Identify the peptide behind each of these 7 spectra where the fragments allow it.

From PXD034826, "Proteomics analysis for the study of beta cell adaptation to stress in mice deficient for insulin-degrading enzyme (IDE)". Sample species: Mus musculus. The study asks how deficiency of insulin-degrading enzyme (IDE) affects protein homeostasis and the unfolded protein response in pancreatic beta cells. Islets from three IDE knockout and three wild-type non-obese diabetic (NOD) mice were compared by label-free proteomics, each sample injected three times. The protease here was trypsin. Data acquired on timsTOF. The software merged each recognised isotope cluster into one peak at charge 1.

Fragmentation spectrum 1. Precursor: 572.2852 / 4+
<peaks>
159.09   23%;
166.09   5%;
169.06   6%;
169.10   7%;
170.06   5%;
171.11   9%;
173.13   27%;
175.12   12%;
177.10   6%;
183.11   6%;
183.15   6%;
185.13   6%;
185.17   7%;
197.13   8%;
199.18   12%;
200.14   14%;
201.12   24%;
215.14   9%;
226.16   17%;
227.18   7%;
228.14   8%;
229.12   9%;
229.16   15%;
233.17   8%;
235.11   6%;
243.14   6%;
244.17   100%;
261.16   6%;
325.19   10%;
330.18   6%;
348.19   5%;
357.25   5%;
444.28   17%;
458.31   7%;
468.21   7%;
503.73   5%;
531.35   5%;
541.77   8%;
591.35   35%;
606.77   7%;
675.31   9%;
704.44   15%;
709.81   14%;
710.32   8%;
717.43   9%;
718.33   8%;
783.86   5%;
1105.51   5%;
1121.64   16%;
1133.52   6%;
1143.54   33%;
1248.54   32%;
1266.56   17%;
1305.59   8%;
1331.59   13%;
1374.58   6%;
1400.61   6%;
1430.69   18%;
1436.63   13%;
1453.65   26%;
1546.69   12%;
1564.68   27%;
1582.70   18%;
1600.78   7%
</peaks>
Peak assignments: 169.06: b2-H2O, 226.16: y2-H2O, 244.17: y2, 330.18: internal-LFS-H2O, 348.19: internal-LFS, 357.25: y3, 444.28: y4, 468.21: b5-H2O, 591.35: y5, 704.44: y6, 1248.54: b13-H2O, 1266.56: b13, 1430.69: y13, 1436.63: b15-H2O, 1564.68: b16-H2O, 1582.70: b16
Putative peptide: EGALDLSGLSAVDTSQLFSIPK and a calcium ion in place of two protons (+37.947 Da), position not fixed by the fragments (40%)

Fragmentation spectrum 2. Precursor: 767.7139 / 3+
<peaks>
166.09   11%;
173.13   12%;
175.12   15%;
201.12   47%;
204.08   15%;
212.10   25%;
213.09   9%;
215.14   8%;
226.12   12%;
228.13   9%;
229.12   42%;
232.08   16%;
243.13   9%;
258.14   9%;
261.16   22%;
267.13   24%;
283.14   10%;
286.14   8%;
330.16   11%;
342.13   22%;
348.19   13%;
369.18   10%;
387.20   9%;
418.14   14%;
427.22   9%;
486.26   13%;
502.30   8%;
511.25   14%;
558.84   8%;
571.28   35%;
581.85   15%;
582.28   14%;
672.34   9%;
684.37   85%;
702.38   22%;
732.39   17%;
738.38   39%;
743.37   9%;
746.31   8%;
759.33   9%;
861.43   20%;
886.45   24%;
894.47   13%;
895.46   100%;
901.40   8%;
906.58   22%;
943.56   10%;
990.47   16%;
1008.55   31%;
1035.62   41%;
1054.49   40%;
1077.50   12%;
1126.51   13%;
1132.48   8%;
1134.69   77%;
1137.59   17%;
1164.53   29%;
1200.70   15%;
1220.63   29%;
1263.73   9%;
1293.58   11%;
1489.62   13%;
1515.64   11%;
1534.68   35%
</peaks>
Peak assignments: 261.16: y2, 330.16: internal-LES, 502.30: y4, 571.28: b4, 684.37: b5, 732.39: y6, 861.43: y7, 895.46: b7, 990.47: y8, 1008.55: b8, 1077.50: y9, 1137.59: b9, 1164.53: y10, 1293.58: y11
Putative peptide: (+57.02)-IREDLPNLESSEETEQINK (50%) / IRED(+57.02)LPNLESSEETEQINK (10%) / IRE(+57.02)DLPNLESSEETEQINK (10%)
Localization is not certain.

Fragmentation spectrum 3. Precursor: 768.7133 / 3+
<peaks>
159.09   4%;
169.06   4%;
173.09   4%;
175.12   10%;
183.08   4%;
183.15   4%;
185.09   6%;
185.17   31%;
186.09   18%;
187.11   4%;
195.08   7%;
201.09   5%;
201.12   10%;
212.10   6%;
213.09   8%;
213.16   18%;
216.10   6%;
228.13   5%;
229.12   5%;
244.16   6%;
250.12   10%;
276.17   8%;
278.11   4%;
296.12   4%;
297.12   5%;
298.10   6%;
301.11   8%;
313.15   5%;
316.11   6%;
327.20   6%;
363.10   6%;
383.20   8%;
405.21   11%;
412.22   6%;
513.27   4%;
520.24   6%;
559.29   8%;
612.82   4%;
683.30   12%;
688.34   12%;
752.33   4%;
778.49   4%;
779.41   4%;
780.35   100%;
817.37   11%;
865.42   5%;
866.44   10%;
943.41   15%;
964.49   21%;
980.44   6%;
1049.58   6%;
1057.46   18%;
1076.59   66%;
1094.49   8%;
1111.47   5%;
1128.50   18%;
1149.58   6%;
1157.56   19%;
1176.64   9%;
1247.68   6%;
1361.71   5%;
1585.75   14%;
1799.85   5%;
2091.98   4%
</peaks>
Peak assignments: 175.12: y1, 185.17: a2, 186.09: internal-AN, 201.12: internal-LS, 213.16: b2, 228.13: internal-NL, 229.12: internal-DL, 250.12: internal-NY-CO, 276.17: y2, 278.11: internal-NY, 405.21: y3, 520.24: y4, 683.30: y5, 780.35: y6, 943.41: y7, 964.49: b10, 1057.46: y8, 1111.47: y9-NH3, 1128.50: y9, 1176.64: b12, 1247.68: b13, 1361.71: b14, 2091.98: y19
Putative peptide: VLSANLHGGDLVANYPYDETR (99%)
Elemental formula: C101H154N28O34 | Calculated monoisotopic mass: 2303.1182 Da | Stretches of unproven order: V1-L2, S3-D10, L11-V12

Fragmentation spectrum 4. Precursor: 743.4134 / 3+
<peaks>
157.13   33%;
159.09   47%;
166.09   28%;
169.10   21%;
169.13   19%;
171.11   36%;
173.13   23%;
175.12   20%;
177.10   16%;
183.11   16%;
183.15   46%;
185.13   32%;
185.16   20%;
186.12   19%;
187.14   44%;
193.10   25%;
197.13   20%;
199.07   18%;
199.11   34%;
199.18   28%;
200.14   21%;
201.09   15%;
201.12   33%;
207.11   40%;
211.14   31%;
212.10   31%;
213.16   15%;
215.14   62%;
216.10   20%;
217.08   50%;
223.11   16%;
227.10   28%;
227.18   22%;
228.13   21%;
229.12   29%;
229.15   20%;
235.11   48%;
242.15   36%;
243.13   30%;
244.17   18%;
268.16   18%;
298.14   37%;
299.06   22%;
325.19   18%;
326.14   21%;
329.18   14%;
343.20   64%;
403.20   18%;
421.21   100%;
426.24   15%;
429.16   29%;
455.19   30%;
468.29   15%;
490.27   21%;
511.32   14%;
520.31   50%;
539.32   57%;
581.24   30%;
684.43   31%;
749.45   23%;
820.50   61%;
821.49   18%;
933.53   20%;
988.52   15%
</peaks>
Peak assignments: 169.10: b2, 217.08: y2-H2O, 268.16: b3, 426.24: b5, 511.32: a6, 539.32: b6, 749.45: b8, 820.50: b9
Putative peptide: APVSALPLAPNNLGGGPIILGAES (80%)

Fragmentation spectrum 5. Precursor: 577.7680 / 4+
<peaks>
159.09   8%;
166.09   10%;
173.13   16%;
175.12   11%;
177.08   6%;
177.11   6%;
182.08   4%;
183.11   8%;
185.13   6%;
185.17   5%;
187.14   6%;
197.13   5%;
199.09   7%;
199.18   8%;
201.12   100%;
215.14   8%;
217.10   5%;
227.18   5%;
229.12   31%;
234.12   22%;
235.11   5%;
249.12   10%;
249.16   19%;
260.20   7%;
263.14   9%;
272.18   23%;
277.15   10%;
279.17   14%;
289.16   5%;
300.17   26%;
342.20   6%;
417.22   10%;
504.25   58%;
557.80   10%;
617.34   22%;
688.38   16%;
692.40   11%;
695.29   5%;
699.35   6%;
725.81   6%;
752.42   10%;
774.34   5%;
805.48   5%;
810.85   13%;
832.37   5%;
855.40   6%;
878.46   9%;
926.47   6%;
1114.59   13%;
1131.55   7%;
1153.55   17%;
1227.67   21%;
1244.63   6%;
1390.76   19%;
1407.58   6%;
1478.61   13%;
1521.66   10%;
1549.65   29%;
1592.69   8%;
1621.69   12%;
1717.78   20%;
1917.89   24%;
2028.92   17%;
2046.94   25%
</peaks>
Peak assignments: 175.12: y1, 234.12: a2, 289.16: y2, 300.17: y5-H2O++, 417.22: y3, 504.25: y4, 617.34: y5, 688.38: y6, 1407.58: b13, 1478.61: b14, 1521.66: a15, 1549.65: b15, 1717.78: y17, 1917.89: y19, 2028.92: y20-H2O, 2046.94: y20
Putative peptide: NFESLSEAFSVASAAAALSQNR, carrying a calcium ion in place of two protons (+37.947 Da) at an undetermined site (90%)

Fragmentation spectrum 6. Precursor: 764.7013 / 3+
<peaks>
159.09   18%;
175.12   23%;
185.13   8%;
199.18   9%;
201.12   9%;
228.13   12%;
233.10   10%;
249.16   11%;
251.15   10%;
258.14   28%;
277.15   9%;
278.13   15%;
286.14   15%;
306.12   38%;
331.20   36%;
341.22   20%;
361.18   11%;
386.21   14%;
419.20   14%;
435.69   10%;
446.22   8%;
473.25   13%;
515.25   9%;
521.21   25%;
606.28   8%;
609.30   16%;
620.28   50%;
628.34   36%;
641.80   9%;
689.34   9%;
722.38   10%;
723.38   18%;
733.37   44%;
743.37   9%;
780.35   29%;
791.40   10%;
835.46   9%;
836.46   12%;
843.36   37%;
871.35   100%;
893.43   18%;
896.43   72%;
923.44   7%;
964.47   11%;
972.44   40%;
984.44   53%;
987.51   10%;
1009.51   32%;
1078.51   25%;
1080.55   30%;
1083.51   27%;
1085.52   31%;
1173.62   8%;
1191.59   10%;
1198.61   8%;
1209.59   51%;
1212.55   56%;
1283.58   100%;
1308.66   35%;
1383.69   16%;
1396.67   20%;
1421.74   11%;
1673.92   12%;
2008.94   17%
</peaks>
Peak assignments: nothing assigned
Putative peptide: no reliable match

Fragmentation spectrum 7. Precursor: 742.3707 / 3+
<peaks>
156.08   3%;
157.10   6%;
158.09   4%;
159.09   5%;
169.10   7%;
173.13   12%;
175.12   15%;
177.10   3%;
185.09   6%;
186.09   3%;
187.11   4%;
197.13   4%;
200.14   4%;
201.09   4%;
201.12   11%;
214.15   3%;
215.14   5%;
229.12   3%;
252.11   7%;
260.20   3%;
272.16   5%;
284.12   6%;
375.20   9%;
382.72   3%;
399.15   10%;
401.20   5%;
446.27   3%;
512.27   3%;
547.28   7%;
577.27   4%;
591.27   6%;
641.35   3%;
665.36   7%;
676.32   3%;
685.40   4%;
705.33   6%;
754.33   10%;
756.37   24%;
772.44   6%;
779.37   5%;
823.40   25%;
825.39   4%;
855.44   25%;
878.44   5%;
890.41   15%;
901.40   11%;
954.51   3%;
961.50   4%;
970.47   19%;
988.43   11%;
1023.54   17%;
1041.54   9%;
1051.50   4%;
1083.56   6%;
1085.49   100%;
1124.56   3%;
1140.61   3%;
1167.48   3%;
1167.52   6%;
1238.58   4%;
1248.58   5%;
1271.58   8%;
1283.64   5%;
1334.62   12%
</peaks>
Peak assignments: 157.10: internal-PS-CO, 158.09: y1-NH3, 169.10: internal-VS-H2O, 175.12: y1, 185.09: internal-PS, 187.11: internal-VS, 197.13: internal-PV, 201.09: internal-AE, 375.20: y3, 512.27: b9-H2O++, 591.27: y5, 754.33: y6, 756.37: b6, 855.44: b7, 901.40: y7, 954.51: b8, 988.43: y8, 1023.54: b9-H2O, 1041.54: b9, 1085.49: y9, 1140.61: b10, 1167.52: y10-NH3, 1271.58: y11
Putative peptide: (+57.02)-KPVVDC(+57.02)VVSVPSFYTDAER (60%) / K(+57.02)PVVDC(+57.02)VVSVPSFYTDAER (10%)
Localization is not certain.